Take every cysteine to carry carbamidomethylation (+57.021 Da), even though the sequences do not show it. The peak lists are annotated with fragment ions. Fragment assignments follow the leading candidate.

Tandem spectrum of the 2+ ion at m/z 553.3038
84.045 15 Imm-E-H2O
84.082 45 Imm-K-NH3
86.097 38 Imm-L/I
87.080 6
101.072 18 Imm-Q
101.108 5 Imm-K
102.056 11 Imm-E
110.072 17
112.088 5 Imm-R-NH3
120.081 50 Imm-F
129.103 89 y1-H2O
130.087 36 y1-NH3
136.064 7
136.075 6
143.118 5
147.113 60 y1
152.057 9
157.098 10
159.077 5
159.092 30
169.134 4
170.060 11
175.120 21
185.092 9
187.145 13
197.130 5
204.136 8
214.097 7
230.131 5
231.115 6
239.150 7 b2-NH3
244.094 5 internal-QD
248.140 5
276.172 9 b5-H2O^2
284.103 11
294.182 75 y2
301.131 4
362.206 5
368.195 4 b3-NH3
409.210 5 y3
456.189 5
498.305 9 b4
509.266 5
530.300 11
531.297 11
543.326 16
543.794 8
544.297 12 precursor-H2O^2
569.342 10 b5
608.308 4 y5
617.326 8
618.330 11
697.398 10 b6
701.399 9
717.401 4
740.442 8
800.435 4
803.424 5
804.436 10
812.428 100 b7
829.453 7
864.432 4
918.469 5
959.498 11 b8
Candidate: VREIAQDFK
Chance of being right: 0.99
Other candidates: -
Mods: none
Monoisotopic mass: 1104.5928 Da
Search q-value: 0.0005
Order not fixed by the main ion series: V1-I4

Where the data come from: The biological material was derived from Homo sapiens. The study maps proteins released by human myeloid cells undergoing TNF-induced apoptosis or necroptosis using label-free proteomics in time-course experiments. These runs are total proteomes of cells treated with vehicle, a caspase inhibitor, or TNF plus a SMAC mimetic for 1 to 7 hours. Sample conditions: treatment: vehicle (DMSO); time: 7 h; method: label-free. The digest was prepared with trypsin. Fragmentation: HCD.